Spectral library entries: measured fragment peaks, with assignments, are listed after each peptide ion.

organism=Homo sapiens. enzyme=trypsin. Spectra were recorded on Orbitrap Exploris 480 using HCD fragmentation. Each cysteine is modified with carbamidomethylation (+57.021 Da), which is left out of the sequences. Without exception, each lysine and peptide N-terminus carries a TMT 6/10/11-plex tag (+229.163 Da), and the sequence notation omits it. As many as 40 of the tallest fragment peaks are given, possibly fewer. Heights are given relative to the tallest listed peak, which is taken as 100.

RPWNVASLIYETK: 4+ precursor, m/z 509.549
110.071 <16>
119.049 <5>
120.081 <14>
136.076 <100> [imm Y]
205.097 <6>
230.170 <26> [whole tag]
248.180 <5>
264.134 <11>
265.116 <7>
376.275 <46> [y1]
411.737 <5>
425.733 <11>
427.765 <9>
441.763 <9> [b5²⁺]
454.244 <16>
463.282 <6>
477.334 <49>
477.782 <11>
478.331 <12>
487.309 <6>
505.791 <5>
506.796 <18>
511.789 <28> [b7-H2O²⁺]
520.300 <5>
520.795 <84> [b7²⁺]
554.335 <6>
562.334 <4>
563.340 <27>
568.329 <15> [b8-H2O²⁺]
577.337 <46> [b8²⁺]
588.355 <17> [y3-H2O]
606.366 <30> [y3]
616.350 <13>
633.879 <13> [b9²⁺]
751.419 <6> [y4-H2O]
769.428 <17> [y4]
1022.573 <7> [b7-H2O]
1040.585 <22> [b7]
1125.676 <13> [a8]
1153.669 <14> [b8]
Match confidence: near certain, 99%